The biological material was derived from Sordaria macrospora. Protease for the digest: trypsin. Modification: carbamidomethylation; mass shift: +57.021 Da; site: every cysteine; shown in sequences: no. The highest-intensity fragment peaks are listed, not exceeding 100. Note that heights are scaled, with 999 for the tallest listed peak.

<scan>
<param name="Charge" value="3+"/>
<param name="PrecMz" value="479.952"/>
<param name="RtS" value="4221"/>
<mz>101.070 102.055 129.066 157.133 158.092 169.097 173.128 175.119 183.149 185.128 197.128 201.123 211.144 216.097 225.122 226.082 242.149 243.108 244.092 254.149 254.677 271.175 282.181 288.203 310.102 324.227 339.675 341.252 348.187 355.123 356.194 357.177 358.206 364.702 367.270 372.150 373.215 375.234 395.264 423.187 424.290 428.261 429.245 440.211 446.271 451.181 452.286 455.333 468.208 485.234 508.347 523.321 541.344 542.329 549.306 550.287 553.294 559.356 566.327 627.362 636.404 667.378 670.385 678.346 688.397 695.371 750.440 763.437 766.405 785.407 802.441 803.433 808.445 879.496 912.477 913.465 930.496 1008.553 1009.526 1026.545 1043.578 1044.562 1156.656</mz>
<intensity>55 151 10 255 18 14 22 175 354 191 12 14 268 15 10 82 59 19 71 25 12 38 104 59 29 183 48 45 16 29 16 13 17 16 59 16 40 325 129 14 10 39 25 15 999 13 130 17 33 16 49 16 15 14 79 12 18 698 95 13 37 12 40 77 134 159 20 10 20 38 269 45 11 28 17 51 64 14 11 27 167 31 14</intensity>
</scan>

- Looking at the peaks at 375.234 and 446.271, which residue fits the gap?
  It works out to 71.037, which fits alanine (A) (residue mass 71.037).

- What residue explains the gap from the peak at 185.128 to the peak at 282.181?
  The gap is 97.053, which matches proline (P), residue mass 97.053.

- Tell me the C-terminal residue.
  R, that is, arginine.

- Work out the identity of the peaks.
  * 446.271 = y4+
* 559.356 = y5+
* 183.149 = int(PI-CO)
* 375.234 = y3+
* 802.441 = y7+
* 211.144 = int(PI)
* 157.133 = a2+
* 185.128 = b2+
* 324.227 = int(PIL)
* 175.119 = y1+
* 1043.578 = y9+
* 695.371 = int(PILQNE)
* 102.055 = imm E
* 688.397 = y6+
* 452.286 = int(PILQ)
* 395.264 = b4+
* 282.181 = b3+
* 566.327 = int(PILQN)
* 226.082 = int(NE-H2O)
* 244.092 = int(NE)
* 930.496 = y8+
* 242.149 = int(LQ)
* 288.203 = y2+
* 367.270 = a4+
* 101.070 = imm Q
* 913.465 = y8-NH3+
* 508.347 = b5+
* 670.385 = y6-H2O+
* 428.261 = y4-H2O+
* 785.407 = y7-NH3+
* 271.175 = y2-NH3+
* 636.404 = b6+
* 879.496 = b8+
* 429.245 = y4-NH3+
* 173.128 = int(SL-CO)
* 243.108 = int(QN)
* 158.092 = y1-NH3+
* 358.206 = y3-NH3+
* 485.234 = int(LQNE)
* 372.150 = int(QNE)
* 356.194 = int(LQN)
* 216.097 = int(NE-CO)
* 541.344 = y5-H2O+
* 201.123 = int(SL)
* 169.097 = int(AP)
* 542.329 = y5-NH3+
* 1156.656 = y10+
* 357.177 = int(NEL)
* 627.362 = y11++

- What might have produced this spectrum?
  IAPILQNELASLR (prob. 99%)

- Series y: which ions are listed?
  y1, y2, y3, y4, y5, y6, y7, y8, y9, y10 and y11.

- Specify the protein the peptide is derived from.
  tyrosinase (SMACR_01459, A0A8S8ZTB1), residues 302 to 314.

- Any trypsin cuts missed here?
  It has none.

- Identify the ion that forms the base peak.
  Ion: y4+. m/z: 446.271. Corresponds to the last 4 residues (ASLR), charge 1+.